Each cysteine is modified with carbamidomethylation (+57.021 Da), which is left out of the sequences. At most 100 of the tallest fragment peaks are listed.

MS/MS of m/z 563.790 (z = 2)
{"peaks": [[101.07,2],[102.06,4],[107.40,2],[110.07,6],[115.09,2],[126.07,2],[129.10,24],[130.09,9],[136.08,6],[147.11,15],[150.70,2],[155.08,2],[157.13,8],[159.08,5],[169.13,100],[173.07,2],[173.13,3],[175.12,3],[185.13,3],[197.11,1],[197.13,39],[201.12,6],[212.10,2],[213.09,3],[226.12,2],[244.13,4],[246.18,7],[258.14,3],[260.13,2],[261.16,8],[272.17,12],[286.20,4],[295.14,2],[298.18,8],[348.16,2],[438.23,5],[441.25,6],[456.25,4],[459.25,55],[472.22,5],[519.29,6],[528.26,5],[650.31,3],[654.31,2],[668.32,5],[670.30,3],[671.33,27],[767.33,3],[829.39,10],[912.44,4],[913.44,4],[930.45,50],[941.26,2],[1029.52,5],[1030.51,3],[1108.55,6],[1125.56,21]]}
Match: PVTGTPDPTNK
Confidence: almost certain, 99%
Alternatives: nothing close
Monoisotopic mass: 1125.5666 Da | Bonds covered: 7 of 10 | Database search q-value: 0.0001 | Protein: Myozenin-1b isoform X1 (myoz1b, A0AC58GV91)
Peak annotations: 129.10 y1-H2O+; 130.09 y1-NH3+; 147.11 y1+; 159.08 internal-TG; 169.13 a2+; 173.13 internal-VT-CO; 197.13 b2+; 201.12 internal-VT; 213.09 internal-PD; 244.13 y2-NH3+; 258.14 internal-VTG; 260.13 internal-TGT; 261.16 y2+; 298.18 b3+; 438.23 b5-H2O+; 441.25 y4-H2O+; 456.25 b5+; 459.25 y4+; 650.31 b7-H2O+; 654.31 y6-NH3+; 668.32 b7+; 671.33 y6+; 829.39 y8+; 912.44 y9-H2O+; 913.44 y9-NH3+; 930.45 y9+; 1029.52 y10+

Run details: The material is from Danio rerio. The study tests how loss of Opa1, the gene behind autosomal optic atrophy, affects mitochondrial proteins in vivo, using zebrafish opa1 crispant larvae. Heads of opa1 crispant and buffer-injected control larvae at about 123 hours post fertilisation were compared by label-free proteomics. 25 larval heads lysed in LYSE buffer with beads and sonication; iST kit (PreOmics) digestion; C18 nano-LC (Ultimate 3000 RSLCnano) on Q Exactive, HCD; MaxQuant label-free quantification. Recorded for this sample: material: larval heads. enzyme=trypsin. Recorded on Q Exactive. Processing: isotope clusters collapsed and converted to charge 1; other peaks left as measured.